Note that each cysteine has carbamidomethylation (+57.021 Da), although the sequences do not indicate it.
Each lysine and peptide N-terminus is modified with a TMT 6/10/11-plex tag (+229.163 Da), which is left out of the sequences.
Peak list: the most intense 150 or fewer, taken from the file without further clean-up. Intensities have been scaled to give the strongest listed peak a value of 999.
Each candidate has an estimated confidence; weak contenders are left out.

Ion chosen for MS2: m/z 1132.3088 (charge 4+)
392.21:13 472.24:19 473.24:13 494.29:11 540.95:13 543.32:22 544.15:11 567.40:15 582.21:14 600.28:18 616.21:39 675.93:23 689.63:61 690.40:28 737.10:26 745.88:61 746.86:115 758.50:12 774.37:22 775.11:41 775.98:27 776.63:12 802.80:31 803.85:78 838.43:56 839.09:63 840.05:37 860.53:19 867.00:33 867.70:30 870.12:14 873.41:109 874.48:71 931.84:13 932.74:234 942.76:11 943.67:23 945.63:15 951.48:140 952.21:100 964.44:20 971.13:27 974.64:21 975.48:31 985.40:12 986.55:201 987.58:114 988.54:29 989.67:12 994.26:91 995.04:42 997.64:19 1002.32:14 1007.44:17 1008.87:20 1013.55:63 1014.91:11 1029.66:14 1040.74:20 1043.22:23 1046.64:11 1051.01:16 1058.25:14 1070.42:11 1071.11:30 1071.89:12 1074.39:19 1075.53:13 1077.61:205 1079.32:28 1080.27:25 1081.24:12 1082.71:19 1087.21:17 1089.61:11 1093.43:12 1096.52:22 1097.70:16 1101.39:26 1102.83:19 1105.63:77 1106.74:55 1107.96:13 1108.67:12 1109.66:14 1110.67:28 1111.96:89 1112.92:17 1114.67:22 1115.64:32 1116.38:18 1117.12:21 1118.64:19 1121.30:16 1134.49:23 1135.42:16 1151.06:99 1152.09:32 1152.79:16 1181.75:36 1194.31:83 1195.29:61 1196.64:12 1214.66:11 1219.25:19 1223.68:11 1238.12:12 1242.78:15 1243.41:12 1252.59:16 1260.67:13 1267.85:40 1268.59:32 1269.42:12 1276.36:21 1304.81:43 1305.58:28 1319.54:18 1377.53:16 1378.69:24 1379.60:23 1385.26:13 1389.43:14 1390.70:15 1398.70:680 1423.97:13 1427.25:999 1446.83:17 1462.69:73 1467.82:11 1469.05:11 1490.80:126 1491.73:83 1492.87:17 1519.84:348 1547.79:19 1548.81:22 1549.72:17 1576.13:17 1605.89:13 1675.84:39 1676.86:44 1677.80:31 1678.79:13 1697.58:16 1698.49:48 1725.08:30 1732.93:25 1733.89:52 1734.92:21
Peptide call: no confident match

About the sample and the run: Sample source (organism): Saccharomyces cerevisiae. Yeast proteome changes during the heat shock response were quantified with TMT 2-plex labelling to assess the precision of peptide-level quantitation using multinotch MS3. Each labelled mix combines two conditions, was fractionated by basic-pH reversed-phase chromatography, and was analysed as a series of fractions; three such experiments were run. Conditions of this sample: run type: fraction series; method: TMT 2-plex, multinotch SPS-MS3, Orbitrap Fusion; fraction: super-fraction 11. Fragments were measured at unit resolution, so match them within 0.5 m/z.